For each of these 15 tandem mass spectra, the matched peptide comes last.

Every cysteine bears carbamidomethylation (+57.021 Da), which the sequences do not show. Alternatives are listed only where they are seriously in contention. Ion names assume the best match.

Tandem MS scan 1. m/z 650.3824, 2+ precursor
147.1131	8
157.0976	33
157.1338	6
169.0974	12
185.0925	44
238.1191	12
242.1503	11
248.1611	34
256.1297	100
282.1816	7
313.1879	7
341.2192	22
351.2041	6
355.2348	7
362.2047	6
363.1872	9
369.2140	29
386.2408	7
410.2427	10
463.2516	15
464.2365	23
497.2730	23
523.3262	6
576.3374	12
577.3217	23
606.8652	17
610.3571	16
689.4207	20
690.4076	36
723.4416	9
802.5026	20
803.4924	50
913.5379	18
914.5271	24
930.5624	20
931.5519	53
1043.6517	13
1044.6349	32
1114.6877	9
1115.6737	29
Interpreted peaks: 147.11 [y1 +K], 248.16 [y2 +T], 363.19 [y3 +N[+0.9840]], 464.24 [y4 +T], 577.32 [y5 +L], 690.41 [y6 +L], 803.49 [y7 +I], 931.55 [y8 +Q], 1044.63 [y9 +L], 1115.67 [y10 +A], 606.87 [y11++ +P], 185.09 [b2 +SP], 256.13 [b3 +A], 369.21 [b4 +L], 497.27 [b5 +Q], 610.36 [b6 +I], 723.44 [b7 +L], 913.54 [y8-H2O], 914.53 [y8-NH3], 238.12 [b3-H2O], 351.20 [b4-H2O], 157.10 [a2], 341.22 [a4], 169.10 [PA internal], 242.15 [LQ internal], 282.18 [PAL internal], 313.19 [ALQ internal], 355.23 [LQI internal], 410.24 [PALQ internal], 523.33 [PALQI internal]
Best hit: SPALQILLTN[+0.9840]TK
Reliability: 99%

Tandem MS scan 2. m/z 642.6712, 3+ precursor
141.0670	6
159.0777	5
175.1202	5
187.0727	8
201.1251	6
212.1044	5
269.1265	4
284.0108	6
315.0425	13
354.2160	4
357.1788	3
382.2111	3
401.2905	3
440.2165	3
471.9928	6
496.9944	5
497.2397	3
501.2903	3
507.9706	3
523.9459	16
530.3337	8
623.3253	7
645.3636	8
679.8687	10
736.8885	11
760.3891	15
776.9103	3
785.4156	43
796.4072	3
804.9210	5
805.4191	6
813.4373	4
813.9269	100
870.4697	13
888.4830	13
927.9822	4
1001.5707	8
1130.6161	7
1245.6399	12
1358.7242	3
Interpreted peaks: 175.12 [y1 +R], 401.29 [y3 +IL], 530.33 [y4 +E], 645.36 [y5 +D], 760.39 [y6 +D], 888.48 [y7 +K], 1001.57 [y8 +L], 501.29 [y8++], 1130.62 [y9 +Q[+0.9840]], 1245.64 [y10 +D], 623.33 [y10++], 1358.72 [y11 +L], 679.87 [y11++], 736.89 [y12++ +N], 785.42 [y13++ +P], 813.93 [y14++ +G], 870.47 [y15++ +I], 927.98 [y16++ +D], 187.07 [b2 +AD], 357.18 [b4 +IG], 804.92 [y14-H2O++], 805.42 [y14-NH3++], 159.08 [a2], 212.10 [PN internal], 269.13 [GPN internal], 382.21 [IGPN internal], 440.22 [PNLD internal]
Best hit: ADIGPNLDQ[+0.9840]LKDDEILR
Reliability: 99%

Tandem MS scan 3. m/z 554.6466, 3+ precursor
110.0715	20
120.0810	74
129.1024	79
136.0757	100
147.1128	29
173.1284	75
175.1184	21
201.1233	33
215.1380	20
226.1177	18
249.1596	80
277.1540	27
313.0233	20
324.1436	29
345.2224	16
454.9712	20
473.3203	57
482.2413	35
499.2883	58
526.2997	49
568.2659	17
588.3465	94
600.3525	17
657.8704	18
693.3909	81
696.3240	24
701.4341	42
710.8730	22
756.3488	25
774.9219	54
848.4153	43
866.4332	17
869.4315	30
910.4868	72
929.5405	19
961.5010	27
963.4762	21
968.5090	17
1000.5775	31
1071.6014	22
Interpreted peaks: 147.11 [y1 +K], 473.32 [y4 +GLR], 588.35 [y5 +D], 701.43 [y6 +I], 929.54 [y8 +DI], 1000.58 [y9 +A], 600.35 [y11++ +KA], 657.87 [y12++ +D], 693.39 [y13++ +A], 774.92 [y14++ +Y], 277.15 [b2 +IY], 848.42 [b8], 961.50 [b9 +I], 129.10 [y1-H2O], 249.16 [a2], 136.08 [imm Y]
Best hit: IYADKAADIIDGLRK
Reliability: 99%

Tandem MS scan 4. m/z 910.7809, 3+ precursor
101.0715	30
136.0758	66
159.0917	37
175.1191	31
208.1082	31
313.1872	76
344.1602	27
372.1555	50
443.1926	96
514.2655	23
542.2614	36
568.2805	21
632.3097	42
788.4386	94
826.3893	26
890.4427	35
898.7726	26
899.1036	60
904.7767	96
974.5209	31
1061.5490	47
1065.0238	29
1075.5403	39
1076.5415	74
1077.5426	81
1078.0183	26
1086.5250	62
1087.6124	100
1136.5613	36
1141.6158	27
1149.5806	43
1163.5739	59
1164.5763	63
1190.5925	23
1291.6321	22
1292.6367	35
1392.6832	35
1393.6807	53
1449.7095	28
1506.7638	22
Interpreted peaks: 175.12 [y1 +R], 788.44 [y8], 974.52 [y9 +W], 1061.55 [y10 +S], 1190.59 [y11 +E], 1449.71 [y14 +TSA], 1086.53 [y21++], 1078.02 [y21-NH3++], 1292.64 [y25-H2O++], 208.11 [b2-H2O], 372.16 [b3-NH3], 443.19 [b4-NH3], 542.26 [b5-NH3], 568.28 [b11-H2O++], 632.31 [b12-H2O++], 826.39 [b16-H2O++], 101.07 [a1], 904.78 [precursor-H2O+++], 136.08 [imm Y], 159.09 [imm W]
Best hit: QPYAVSELAGHQTSAESWGTGR[+0.9840]AVAR
Reliability: 90%

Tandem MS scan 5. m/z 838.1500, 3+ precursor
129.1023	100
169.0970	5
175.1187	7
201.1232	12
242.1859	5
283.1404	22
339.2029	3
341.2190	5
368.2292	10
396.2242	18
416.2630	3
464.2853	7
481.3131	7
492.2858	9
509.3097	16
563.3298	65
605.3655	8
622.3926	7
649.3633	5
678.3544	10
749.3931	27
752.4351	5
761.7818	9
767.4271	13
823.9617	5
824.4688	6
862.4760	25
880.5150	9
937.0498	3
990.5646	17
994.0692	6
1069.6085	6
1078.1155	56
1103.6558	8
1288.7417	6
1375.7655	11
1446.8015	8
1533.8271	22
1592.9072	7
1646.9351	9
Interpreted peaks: 175.12 [y1 +R], 416.26 [y4 +GLA], 563.33 [y5 +F], 678.35 [y6 +D], 749.39 [y7 +A], 862.48 [y8 +I], 990.56 [y9 +K], 1103.66 [y10 +L], 1288.74 [y12 +GQ], 1375.77 [y13 +S], 1446.80 [y14 +A], 1533.83 [y15 +S], 767.43 [y15++], 1646.94 [y16 +I], 823.96 [y16++], 880.52 [y17++ +L], 937.05 [y18++ +L], 994.07 [y19++ +N], 1078.12 [y21++ +PA], 761.78 [y22+++ +K], 752.44 [b7], 1069.61 [y21-NH3++], 339.20 [b3-H2O], 201.12 [a2], 169.10 [PA internal], 242.19 [LK internal], 283.14 [PAN internal], 341.22 [NLL internal], 396.22 [PANL internal], 509.31 [PANLL internal], 622.39 [PANLLI internal], 824.47 [y16++ M+1]
Best hit: DLKPANLLISASGQLKIADFGLAR via the M+1 peak
Reliability: 90%

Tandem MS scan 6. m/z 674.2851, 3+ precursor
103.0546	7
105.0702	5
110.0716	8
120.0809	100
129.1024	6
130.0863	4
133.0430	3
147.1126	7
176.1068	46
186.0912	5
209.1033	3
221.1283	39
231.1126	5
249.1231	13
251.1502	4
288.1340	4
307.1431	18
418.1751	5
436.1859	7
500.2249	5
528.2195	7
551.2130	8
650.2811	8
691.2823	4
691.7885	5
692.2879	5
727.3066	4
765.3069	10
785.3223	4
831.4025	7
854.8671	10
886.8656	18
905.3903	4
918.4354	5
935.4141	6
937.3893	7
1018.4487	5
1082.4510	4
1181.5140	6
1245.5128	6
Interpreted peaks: 147.11 [y1 +K], 307.14 [y2 +C], 436.19 [y3 +E], 551.21 [y4 +D], 650.28 [y5 +V], 765.31 [y6 +D], 935.41 [y8 +AV], 1082.45 [y9 +M[+15.9949]], 1245.51 [y10 +Y], 691.79 [y11++ +H], 727.31 [y12++ +A], 886.87 [y15++ +GFD], 937.39 [y16++ +T], 249.12 [b2 +FT], 129.10 [y1-H2O], 130.09 [y1-NH3], 418.18 [y3-H2O], 1018.45 [y9-CH4SO], 1181.51 [y10-CH4SO], 854.87 [y15-CH4SO++], 905.39 [y16-CH4SO++], 231.11 [b2-H2O], 288.13 [b3-H2O], 221.13 [a2], 209.10 [AH internal], 110.07 [imm H], 120.08 [imm F], 133.04 [imm C(cam)], 692.29 [y11++ M+1]
Best hit: FTGFDAHYM[+15.9949]AVDVDECK
Reliability: 99%

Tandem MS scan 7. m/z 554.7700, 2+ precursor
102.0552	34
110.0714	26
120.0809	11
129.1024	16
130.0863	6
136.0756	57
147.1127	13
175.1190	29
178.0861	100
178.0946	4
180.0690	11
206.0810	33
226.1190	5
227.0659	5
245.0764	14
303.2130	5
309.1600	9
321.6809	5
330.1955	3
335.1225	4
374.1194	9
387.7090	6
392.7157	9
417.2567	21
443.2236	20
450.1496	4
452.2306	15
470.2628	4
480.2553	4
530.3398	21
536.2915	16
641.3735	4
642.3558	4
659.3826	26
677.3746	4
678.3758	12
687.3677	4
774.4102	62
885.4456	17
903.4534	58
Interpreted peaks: 175.12 [y1 +R], 303.21 [y2 +K], 417.26 [y3 +N], 530.34 [y4 +I], 659.38 [y5 +E], 330.20 [y5++], 774.41 [y6 +D], 387.71 [y6++], 903.45 [y7 +E], 452.23 [y7++], 206.08 [b1 +[+42.0106]-Y], 335.12 [b2 +E], 450.15 [b3 +D], 641.37 [y5-H2O], 642.36 [y5-NH3], 321.68 [y5-NH3++], 885.45 [y7-H2O], 443.22 [y7-H2O++], 178.09 [a1], 227.07 [ED-H2O internal], 245.08 [ED internal], 374.12 [EDE internal], 102.06 [imm E], 136.08 [imm Y]
Best hit: [+42.0106]-YEDEINKR
Reliability: 90%

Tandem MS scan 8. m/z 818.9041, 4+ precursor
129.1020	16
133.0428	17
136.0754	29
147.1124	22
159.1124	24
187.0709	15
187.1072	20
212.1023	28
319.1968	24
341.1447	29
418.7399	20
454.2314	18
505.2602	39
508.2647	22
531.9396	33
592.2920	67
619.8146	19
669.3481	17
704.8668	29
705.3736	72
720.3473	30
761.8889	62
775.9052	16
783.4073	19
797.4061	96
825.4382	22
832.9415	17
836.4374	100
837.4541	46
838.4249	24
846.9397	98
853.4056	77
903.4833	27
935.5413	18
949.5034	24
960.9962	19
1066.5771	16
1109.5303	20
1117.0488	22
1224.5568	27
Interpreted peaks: 147.11 [y1 +K], 319.20 [y3 +TA], 505.26 [y5 +GE], 592.29 [y6 +S], 705.37 [y7 +L], 949.50 [y9 +IM], 1109.53 [y10 +C], 1224.56 [y11 +D], 619.81 [b11++], 669.35 [b12++ +V], 704.87 [b13++ +A], 761.89 [b14++ +N], 508.26 [b14+++], 797.41 [b15++ +A], 531.94 [b15+++], 846.94 [b16++ +V], 903.48 [b17++ +L], 961.00 [b18++ +D], 129.10 [y1-H2O], 838.42 [b16-NH3++], 187.07 [EG internal], 133.04 [imm C(cam)]
Best hit: [+43.0058]-KPRPTRAEGSDVANAVLDGADCIMLSGETAK
Reliability: 99%

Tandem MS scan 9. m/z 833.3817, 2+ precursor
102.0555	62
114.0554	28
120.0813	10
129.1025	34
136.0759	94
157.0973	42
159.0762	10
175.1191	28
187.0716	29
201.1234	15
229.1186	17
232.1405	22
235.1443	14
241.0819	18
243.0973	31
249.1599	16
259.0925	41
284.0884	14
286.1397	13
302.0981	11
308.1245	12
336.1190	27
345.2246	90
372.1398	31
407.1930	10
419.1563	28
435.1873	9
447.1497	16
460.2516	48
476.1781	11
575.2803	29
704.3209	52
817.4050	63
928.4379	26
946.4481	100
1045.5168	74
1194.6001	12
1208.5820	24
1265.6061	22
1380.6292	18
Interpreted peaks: 175.12 [y1 +R], 232.14 [y2 +G], 345.22 [y3 +I], 460.25 [y4 +D], 575.28 [y5 +D], 704.32 [y6 +E], 817.41 [y7 +I], 946.45 [y8 +E], 1045.52 [y9 +V], 1208.58 [y10 +Y], 1265.61 [y11 +G], 1380.63 [y12 +N[+0.9840]], 157.10 [b2 +VG], 286.14 [b3 +E], 928.44 [y8-H2O], 129.10 [a2], 159.08 [GE-CO internal], 187.07 [GE internal], 201.12 [VE-CO internal], 229.12 [VE internal], 284.09 [GEN[+0.9840]-H2O internal], 302.10 [GEN[+0.9840] internal], 336.12 [N[+0.9840]GY internal], 435.19 [N[+0.9840]GYV internal], 102.06 [imm E], 136.08 [imm Y]
Best hit: VGEN[+0.9840]GYVEIEDDIGR
Reliability: 99%

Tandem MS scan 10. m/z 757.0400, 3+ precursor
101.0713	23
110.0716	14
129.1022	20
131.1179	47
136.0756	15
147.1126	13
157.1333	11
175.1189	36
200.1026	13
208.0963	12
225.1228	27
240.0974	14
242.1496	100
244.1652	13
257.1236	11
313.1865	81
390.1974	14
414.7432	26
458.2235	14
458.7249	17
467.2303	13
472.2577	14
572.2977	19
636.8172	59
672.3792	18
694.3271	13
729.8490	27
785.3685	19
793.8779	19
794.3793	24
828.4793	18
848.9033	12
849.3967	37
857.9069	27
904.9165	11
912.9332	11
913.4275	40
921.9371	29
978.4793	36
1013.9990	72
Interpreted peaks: 175.12 [y1 +R], 672.38 [y6], 828.48 [y7 +R], 414.74 [y7++], 472.26 [y8++ +D], 572.30 [y10++ +AE], 636.82 [y11++ +E], 694.33 [y12++ +D], 729.85 [y13++ +A], 793.88 [y14++ +Q], 857.91 [y15++ +Q], 921.94 [y16++ +Q], 978.48 [y17++ +L], 1014.00 [y18++ +A], 242.15 [b2 +IQ], 313.19 [b3 +A], 785.37 [y14-NH3++], 848.90 [y15-H2O++], 849.40 [y15-NH3++], 912.93 [y16-H2O++], 913.43 [y16-NH3++], 225.12 [b2-NH3], 200.10 [QA internal], 257.12 [QQ internal], 101.07 [imm Q], 794.38 [y14++ M+1]
Best hit: IQALQQQADEAEDRAQGLQR via the M+1 peak
Reliability: 90%

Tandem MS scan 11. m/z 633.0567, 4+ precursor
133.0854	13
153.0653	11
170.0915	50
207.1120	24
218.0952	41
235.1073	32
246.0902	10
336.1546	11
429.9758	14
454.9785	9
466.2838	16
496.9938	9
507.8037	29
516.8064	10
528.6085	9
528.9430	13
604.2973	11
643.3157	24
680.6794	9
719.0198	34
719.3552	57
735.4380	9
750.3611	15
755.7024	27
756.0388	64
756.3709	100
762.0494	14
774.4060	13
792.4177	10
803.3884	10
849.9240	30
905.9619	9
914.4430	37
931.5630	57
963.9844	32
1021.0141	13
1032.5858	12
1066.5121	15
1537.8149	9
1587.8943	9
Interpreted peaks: 774.41 [y6], 1066.51 [y8 +YE], 792.42 [y12++], 528.61 [y12+++], 849.92 [y13++ +D], 914.44 [y14++ +E], 963.98 [y15++ +V], 680.68 [y16+++ +L], 719.02 [y17+++ +D], 604.30 [y19++++ +MQ], 246.09 [b2 +NM], 218.10 [a2], 528.94 [y12+++ M+1], 719.36 [y17+++ M+1]
Best hit: NMQDLVEDFKNKYEDEINKR via the M+1 peak
Reliability: 90%

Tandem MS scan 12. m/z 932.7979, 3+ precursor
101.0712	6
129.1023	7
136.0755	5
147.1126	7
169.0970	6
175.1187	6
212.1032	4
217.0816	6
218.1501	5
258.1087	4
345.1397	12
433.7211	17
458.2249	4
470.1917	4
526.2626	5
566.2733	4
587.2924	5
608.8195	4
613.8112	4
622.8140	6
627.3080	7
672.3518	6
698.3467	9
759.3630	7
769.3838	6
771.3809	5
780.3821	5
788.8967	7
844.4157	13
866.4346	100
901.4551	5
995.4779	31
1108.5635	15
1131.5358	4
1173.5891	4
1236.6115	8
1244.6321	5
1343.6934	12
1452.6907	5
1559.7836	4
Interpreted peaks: 175.12 [y1 +R], 526.26 [y4 +STY], 627.31 [y5 +T], 698.35 [y6 +A], 769.38 [y7 +A], 866.43 [y8 +P], 433.72 [y8++], 995.48 [y9 +E], 1108.56 [y10 +L], 1236.61 [y11 +Q], 1452.69 [y13 +SE], 1131.54 [b11], 566.27 [b11++], 1244.63 [b12 +L], 622.81 [b12++], 1343.69 [b13 +V], 672.35 [b13++], 1559.78 [b15 +SE], 780.38 [b15++], 844.42 [b16++ +Q], 613.81 [b12-H2O++], 771.38 [b15-H2O++], 169.10 [PA internal], 212.10 [GPG internal], 217.08 [SE internal], 258.11 [EQ internal], 345.14 [SEQ internal], 458.22 [SEQL internal], 101.07 [imm Q], 136.08 [imm Y]
Best hit: LGPGGLDDRYSLVSEQLEPAATSTYR via the M+1 peak
Reliability: 90%

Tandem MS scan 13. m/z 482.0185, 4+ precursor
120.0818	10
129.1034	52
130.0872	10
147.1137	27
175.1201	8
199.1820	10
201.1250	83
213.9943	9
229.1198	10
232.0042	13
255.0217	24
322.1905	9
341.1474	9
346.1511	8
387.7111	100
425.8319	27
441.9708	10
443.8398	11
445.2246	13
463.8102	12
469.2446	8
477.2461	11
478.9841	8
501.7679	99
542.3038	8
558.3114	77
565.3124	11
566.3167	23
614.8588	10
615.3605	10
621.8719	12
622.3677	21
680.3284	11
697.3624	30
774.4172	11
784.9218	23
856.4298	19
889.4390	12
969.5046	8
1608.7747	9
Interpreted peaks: 147.11 [y1 +K], 774.42 [y6], 387.71 [y6++], 889.44 [y7 +D], 445.22 [y7++], 501.77 [y8++ +L], 558.31 [y9++ +L], 614.86 [y10++ +L], 784.92 [y13++ +PEN], 566.32 [y14+++ +K], 229.12 [b2 +DI], 697.36 [b6], 129.10 [y1-H2O], 130.09 [y1-NH3], 680.33 [b6-NH3], 201.13 [a2], 341.15 [PEN internal], 469.24 [KPEN internal], 615.36 [y10++ M+1]
Best hit: DIKPENLLLDERDNLK
Reliability: 90%

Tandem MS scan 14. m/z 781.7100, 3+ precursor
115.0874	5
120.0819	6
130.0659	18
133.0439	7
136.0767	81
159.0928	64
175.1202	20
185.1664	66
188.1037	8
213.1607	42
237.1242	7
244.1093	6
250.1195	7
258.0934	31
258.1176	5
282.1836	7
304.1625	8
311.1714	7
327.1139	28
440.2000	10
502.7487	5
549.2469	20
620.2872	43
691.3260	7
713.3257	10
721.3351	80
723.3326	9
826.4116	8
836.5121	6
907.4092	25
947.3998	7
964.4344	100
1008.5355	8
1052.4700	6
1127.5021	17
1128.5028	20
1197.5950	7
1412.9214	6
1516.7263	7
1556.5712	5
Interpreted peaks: 175.12 [y1 +R], 304.16 [y2 +E], 549.25 [y4 +NM], 620.29 [y5 +A], 721.34 [y6 +T], 907.41 [y7 +W], 964.43 [y8 +G], 1127.50 [y9 +Y], 947.40 [y8-NH3], 244.11 [GW internal], 136.08 [imm Y], 159.09 [imm W], 1128.50 [y9 M+1]
Best hit: [+42.0106]-NQSLRTSAKSTYGWTANMER
Reliability: 90%

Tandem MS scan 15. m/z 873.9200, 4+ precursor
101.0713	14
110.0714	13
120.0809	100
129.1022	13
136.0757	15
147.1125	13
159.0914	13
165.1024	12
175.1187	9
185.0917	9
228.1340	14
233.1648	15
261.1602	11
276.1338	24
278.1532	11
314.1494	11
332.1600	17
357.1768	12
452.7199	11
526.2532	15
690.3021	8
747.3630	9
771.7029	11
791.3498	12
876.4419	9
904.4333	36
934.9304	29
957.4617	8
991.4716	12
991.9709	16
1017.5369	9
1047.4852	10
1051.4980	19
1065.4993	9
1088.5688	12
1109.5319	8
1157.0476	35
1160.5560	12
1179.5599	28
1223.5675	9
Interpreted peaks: 147.11 [y1 +K], 278.15 [y2 +M], 957.46 [y8], 1223.57 [y10 +HE], 934.93 [y17++], 991.47 [y18++ +I], 1157.05 [y21++ +PSF], 771.70 [y21+++], 690.30 [b5], 791.35 [b6 +T], 904.43 [b7 +L], 452.72 [b7++], 1051.50 [b8 +F], 526.25 [b8++], 1179.56 [b9 +Q], 129.10 [y1-H2O], 876.44 [a7], 185.09 [PS internal], 233.16 [LF-CO internal], 261.16 [LF internal], 276.13 [FQ internal], 314.15 [PSF-H2O internal], 332.16 [PSF internal], 101.07 [imm Q], 110.07 [imm H], 120.08 [imm F], 136.08 [imm Y], 991.97 [y18++ M+1]
Best hit: FRCPETLFQPSFIGMESAGIHETTYNSIMK via the M+1 peak
Reliability: 90%

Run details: Biological source: Homo sapiens. Protein digestion was performed with trypsin. For these spectra the fragmentation method was HCD.